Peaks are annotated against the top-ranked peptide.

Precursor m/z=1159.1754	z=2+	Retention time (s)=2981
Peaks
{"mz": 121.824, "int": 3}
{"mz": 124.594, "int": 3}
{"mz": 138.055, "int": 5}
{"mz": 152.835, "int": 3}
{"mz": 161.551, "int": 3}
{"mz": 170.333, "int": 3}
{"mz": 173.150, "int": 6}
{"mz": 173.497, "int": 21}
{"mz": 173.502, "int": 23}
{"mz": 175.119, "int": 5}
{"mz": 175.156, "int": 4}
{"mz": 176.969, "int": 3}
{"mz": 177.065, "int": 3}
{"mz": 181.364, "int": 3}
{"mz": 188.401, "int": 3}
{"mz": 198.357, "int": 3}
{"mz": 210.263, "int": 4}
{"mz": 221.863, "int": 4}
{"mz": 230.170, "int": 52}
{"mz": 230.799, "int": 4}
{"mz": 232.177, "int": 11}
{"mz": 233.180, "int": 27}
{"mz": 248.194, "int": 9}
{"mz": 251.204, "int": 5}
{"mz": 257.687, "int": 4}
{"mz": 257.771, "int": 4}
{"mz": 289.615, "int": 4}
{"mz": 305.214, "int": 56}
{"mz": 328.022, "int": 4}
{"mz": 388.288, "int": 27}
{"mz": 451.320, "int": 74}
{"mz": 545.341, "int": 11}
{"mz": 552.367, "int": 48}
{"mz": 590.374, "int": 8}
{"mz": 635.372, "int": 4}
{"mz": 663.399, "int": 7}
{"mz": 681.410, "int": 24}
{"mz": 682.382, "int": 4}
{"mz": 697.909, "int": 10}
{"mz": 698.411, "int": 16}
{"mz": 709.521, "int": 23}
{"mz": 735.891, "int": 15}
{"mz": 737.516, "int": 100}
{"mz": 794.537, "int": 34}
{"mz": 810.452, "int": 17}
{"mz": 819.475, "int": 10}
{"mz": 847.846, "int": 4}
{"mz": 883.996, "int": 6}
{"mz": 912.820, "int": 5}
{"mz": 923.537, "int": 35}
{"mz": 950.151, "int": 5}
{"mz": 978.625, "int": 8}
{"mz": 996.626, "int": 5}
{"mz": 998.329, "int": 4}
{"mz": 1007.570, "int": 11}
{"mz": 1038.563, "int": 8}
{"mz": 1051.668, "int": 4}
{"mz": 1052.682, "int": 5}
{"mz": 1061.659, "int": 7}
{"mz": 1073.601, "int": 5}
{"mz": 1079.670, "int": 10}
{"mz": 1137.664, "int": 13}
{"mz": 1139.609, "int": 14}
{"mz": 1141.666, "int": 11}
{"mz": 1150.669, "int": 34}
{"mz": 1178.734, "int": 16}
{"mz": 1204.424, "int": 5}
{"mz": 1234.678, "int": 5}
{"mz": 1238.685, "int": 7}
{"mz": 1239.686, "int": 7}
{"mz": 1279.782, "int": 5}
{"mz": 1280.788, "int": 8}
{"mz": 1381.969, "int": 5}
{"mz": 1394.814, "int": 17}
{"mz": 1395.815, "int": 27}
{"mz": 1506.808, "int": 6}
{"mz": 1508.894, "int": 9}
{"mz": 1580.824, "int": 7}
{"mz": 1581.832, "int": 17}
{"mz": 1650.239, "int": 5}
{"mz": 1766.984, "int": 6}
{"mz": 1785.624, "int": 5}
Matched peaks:
451.320  y1
552.367  y2
681.410  y3
810.452  y4
923.537  y5
1038.563  y6
1139.609  y7
1238.685  y8
1580.824  y12
737.516  b1
794.537  b2
978.625  b4
1079.670  b5
1178.734  b6
1279.782  b7
1394.814  b8
697.909  b8(2+)
663.399  y3-H2O
1061.659  b5-H2O
709.521  a1
1051.668  a5
1150.669  precursor-NH3(2+)
305.214  tag ion
698.411  b8(2+) isotope
1239.686  y8 isotope
1280.788  b7 isotope
1395.815  b8 isotope
Suggested sequence: [TMTpro]-K[TMTpro]GPSTVTDLEETK[TMTpro]
Probability: 99%
PTMs: a TMTpro tag on the N-terminus, a TMTpro tag on K1 and a TMTpro tag on K13
Calculated monoisotopic mass: 2316.3358 Da
Precursor error: +0.2 ppm
Matched intensity: 59%
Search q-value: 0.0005
Protein's organism: Rattus norvegicus
Precursor neutral mass: 2316.336 Da

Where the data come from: This one is from Rattus norvegicus. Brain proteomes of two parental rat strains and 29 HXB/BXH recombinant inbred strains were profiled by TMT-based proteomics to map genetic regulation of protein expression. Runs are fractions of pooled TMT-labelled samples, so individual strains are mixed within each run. Conditions of this sample: material: whole brain. The proteins had been digested by trypsin. Fragment spectra were generated by HCD and measured on Orbitrap Fusion.